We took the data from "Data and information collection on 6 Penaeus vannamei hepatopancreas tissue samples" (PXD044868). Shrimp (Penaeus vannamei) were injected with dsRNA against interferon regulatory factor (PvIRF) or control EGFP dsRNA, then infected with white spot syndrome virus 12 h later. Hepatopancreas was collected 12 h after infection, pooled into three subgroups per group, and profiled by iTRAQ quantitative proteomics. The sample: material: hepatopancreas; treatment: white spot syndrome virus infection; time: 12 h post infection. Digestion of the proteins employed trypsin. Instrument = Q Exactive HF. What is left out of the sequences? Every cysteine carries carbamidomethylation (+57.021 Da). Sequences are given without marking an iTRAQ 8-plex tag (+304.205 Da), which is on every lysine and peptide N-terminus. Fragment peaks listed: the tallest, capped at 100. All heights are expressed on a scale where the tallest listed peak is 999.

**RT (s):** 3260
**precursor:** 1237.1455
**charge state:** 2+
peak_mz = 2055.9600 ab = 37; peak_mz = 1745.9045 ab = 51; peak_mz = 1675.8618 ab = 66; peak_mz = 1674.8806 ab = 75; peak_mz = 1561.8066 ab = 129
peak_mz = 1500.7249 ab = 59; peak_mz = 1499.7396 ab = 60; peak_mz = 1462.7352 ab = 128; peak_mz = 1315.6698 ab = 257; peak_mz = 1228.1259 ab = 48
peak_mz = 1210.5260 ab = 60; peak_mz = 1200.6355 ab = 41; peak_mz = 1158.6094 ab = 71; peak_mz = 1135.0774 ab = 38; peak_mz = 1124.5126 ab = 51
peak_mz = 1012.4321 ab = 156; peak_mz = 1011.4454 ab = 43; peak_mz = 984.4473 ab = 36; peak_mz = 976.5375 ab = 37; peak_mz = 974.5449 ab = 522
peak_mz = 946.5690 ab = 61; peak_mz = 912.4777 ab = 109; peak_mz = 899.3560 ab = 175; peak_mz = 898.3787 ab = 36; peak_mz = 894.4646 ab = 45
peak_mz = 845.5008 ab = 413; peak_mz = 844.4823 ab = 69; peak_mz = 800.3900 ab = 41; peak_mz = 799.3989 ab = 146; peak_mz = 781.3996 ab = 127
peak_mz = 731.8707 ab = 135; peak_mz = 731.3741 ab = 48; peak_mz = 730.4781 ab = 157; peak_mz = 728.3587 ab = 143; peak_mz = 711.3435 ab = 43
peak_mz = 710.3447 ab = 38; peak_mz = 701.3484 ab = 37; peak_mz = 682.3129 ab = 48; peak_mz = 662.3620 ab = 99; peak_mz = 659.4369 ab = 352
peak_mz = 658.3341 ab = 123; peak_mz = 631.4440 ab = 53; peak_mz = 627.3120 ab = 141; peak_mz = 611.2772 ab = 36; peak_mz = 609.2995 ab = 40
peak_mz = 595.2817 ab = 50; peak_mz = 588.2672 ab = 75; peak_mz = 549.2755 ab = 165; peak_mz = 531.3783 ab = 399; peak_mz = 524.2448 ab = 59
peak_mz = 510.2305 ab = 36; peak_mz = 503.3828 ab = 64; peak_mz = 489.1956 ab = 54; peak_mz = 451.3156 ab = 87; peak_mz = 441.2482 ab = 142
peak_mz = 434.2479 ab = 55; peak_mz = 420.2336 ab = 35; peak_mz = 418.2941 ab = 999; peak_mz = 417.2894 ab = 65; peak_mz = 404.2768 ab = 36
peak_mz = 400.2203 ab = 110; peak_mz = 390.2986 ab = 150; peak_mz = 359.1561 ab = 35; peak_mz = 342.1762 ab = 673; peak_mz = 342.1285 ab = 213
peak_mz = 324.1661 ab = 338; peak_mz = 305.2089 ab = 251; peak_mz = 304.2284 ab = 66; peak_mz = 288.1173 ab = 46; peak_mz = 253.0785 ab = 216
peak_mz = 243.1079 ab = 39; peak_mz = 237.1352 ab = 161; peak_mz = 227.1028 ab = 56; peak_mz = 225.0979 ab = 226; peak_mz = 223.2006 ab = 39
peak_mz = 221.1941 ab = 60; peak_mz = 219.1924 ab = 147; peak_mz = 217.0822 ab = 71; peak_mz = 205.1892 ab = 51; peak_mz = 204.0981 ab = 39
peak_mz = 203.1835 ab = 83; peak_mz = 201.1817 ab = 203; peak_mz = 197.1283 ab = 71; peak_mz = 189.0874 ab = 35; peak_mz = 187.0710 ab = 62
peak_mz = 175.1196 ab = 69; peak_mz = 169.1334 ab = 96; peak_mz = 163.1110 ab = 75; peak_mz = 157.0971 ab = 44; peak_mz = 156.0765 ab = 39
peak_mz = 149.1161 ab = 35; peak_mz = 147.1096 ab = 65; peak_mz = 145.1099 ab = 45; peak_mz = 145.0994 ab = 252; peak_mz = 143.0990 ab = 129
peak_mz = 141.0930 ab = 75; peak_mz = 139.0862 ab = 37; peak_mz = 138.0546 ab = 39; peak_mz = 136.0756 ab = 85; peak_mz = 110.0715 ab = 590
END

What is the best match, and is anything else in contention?
1) ILQADEPEDFVLATGEVHSV	0.99

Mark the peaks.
{"110.07": "H immonium", "187.07": "int(AD)", "225.10": "int(HS)", "227.10": "int(EP)", "237.14": "int(VH)", "288.12": "int(TGE)", "324.17": "y3-H2O", "342.13": "int(DEP)", "342.18": "y3", "359.16": "int(ATGE)", "390.30": "a1", "418.29": "b1", "441.25": "y4", "489.20": "int(PEDF)", "503.38": "a2", "531.38": "b2", "588.27": "int(PEDFV)", "609.30": "y6-H2O", "627.31": "y6", "631.44": "a3", "659.44": "b3", "701.35": "int(PEDFVL)", "710.34": "y7-H2O", "728.36": "y7", "730.48": "b4", "799.40": "y8", "845.50": "b5", "894.46": "y9-H2O", "912.48": "y9", "974.54": "b6", "1135.08": "b18^2", "1158.61": "y11", "1200.64": "b8", "1228.13": "prec-H2O^2", "1315.67": "b9", "1462.74": "b10", "1499.74": "y14", "1561.81": "b11", "1674.88": "b12", "1745.90": "b13", "2055.96": "y19"}

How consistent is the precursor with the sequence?
Computed m/z 1237.1418, giving +3.0 ppm error.

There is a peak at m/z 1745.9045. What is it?
The signal at m/z 1745.9045 corresponds to b13, namely the first 13 residues (ILQADEPEDFVLA), charge 1+.

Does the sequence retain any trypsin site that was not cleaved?
No missed cleavages.

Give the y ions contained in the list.
y3, y4, y6, y7, y8, y9, y11, y14 and y19.